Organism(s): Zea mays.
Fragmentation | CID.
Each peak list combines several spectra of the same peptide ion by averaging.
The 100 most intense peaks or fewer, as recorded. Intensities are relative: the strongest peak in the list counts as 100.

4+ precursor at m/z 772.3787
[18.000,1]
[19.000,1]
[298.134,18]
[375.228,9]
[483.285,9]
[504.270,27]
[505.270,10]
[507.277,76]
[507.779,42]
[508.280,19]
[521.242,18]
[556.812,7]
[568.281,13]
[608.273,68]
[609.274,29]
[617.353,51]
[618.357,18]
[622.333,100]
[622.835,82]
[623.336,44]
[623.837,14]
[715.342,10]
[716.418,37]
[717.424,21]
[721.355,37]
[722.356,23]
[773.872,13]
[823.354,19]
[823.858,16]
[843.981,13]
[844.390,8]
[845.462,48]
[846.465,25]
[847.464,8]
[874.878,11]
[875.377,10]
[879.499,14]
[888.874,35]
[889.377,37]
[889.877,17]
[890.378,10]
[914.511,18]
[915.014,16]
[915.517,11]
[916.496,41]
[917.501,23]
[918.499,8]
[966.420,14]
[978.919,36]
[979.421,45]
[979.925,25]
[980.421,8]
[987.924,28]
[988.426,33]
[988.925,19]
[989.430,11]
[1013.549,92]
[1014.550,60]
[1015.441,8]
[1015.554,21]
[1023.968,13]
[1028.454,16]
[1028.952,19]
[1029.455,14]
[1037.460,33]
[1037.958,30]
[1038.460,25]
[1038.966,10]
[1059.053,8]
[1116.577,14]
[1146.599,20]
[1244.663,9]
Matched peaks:
* 375.228 = y3 +SIR
* 504.270 = y4 +E
* 617.353 = y5 +I
* 716.418 = y6 +V
* 845.462 = y7 +E
* 916.496 = y8 +A
* 1013.549 = y9 +P
* 507.277 = y9^2
* 556.812 = y10^2 +V
* 568.281 = b5
* 715.342 = b6 +F
* 844.390 = b7 +E
* 823.354 = b14^2
* 888.874 = b15^2 +M
* 987.924 = b17^2 +PT
* 1037.460 = b18^2 +V
* 978.919 = b17-H2O^2
* 1028.454 = b18-H2O^2
* 298.134 = int. PAE
* 505.270 = y4 isotope
* 507.779 = y9^2 isotope
* 508.280 = y9^2 2nd isotope
* 618.357 = y5 isotope
* 717.424 = y6 isotope
* 823.858 = b14^2 isotope
* 846.465 = y7 isotope
* 847.464 = y7 2nd isotope
* 889.377 = b15^2 isotope
* 889.877 = b15^2 2nd isotope
* 890.378 = b15^2 3rd isotope
* 917.501 = y8 isotope
* 918.499 = y8 2nd isotope
* 979.421 = b17-H2O^2 isotope
* 979.925 = b17-H2O^2 2nd isotope
* 980.421 = b17-H2O^2 3rd isotope
* 988.426 = b17^2 isotope
* 988.925 = b17^2 2nd isotope
* 989.430 = b17^2 3rd isotope
* 1014.550 = y9 isotope
* 1015.554 = y9 2nd isotope
* 1028.952 = b18-H2O^2 isotope
* 1029.455 = b18-H2O^2 2nd isotope
* 1037.958 = b18^2 isotope
* 1038.460 = b18^2 2nd isotope
* 1038.966 = b18^2 3rd isotope
Putative IDs:
1) HAPVYFETYEVHGDMPTVPAEVIESIR, probability 99%
Mods: none | Monoisotopic mass: 3085.4855 Da | Cleavages seen: 13 of 26